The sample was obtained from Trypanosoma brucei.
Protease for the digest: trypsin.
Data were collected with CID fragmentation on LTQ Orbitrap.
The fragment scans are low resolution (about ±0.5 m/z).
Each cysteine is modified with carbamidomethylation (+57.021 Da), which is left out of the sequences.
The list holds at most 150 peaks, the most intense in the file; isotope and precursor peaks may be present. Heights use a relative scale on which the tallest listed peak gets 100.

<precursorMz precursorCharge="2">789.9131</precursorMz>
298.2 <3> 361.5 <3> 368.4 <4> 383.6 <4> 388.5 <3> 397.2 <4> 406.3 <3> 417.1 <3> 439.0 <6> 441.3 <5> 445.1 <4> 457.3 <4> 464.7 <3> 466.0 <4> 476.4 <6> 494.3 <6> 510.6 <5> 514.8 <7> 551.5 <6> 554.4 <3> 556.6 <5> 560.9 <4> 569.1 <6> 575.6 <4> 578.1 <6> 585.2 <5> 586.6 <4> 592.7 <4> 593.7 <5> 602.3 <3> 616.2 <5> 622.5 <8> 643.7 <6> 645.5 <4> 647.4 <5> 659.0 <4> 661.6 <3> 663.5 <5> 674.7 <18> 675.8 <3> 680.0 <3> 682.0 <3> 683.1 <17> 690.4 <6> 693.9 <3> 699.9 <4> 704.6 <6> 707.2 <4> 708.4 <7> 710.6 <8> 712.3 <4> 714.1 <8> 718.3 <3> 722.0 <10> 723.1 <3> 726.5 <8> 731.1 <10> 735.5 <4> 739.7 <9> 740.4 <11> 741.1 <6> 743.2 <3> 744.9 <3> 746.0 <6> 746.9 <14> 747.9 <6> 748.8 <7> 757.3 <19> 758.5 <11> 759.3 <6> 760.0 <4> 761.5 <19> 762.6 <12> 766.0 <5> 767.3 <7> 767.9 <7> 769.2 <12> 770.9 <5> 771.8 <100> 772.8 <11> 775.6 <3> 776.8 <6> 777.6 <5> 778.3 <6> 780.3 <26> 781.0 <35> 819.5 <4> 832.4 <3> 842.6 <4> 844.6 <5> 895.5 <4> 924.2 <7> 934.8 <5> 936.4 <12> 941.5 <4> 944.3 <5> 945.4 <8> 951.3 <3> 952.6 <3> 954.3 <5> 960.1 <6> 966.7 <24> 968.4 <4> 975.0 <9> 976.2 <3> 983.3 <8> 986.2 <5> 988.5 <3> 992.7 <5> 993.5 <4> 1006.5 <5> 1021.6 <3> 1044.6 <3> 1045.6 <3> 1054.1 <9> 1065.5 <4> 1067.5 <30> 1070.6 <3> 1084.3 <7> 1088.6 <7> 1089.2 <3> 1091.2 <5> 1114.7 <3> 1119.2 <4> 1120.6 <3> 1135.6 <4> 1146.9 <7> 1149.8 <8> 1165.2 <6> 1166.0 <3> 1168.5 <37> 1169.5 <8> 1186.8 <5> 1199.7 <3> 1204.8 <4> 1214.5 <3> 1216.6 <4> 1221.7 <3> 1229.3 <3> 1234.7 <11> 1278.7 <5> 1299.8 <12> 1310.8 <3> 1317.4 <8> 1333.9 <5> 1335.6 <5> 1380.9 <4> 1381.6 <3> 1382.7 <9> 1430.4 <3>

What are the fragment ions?
735.5 y(7), 895.5 y(8) +C, 966.7 y(9) +A, 1067.5 y(10) +T, 1168.5 y(11) +T, 1382.7 y(13) +TI, 740.4 y(14)^2+ +P, 298.2 b(3) +VPT, 844.6 b(8), 1120.6 b(10) +LY, 1234.7 b(12) +GG, 683.1 y(13)-H2O^2+, 494.3 b(5)-H2O, 781.0 prec-H2O^2+, 1169.5 y(11) 13C

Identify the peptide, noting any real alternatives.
{"VPTITTACLYGGTPK": 0.99}

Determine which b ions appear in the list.
b3, b8, b10 and b12.

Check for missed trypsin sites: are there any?
None.

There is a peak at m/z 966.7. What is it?
Ion: y(9). m/z: 966.7. Corresponds to the last 9 residues (ACLYGGTPK), charge 1+.